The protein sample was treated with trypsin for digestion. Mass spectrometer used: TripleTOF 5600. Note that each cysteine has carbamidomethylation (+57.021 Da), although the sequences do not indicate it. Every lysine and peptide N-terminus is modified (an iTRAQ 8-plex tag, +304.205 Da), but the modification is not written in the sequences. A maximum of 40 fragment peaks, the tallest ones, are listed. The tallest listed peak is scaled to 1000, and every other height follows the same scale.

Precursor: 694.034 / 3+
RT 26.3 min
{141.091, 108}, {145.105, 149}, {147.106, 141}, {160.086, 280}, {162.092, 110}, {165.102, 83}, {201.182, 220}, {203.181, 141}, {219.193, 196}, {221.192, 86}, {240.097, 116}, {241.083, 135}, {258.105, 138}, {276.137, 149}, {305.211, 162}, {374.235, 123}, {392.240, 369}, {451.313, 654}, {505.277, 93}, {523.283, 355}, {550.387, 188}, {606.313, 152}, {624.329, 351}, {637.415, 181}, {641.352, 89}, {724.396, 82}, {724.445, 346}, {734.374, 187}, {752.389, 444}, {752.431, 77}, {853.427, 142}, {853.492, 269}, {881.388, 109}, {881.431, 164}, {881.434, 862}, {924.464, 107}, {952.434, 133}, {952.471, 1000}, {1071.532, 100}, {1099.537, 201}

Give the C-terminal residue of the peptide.
Lysine (K)

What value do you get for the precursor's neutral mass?
The calculation (m/z − 1.00728) × 3 returns 2079.080 Da.

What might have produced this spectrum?
SMTQEAFQESSVK (prob. 99%)

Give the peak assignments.
y1+ +K	451.313
y2+ +V	550.387
y3+ +S	637.415
y4+ +S	724.445
y5+ +E	853.492
b1+ +S	392.240
b2+ +M	523.283
b3+ +T	624.329
b4+ +Q	752.389
b5+ +E	881.434
b6+ +A	952.471
b7+ +F	1099.537
b2-H2O+	505.277
b3-H2O+	606.313
b4-H2O+	734.374
a4+	724.396
internal QE-H2O	240.097
internal QE	258.105
intact tag	305.211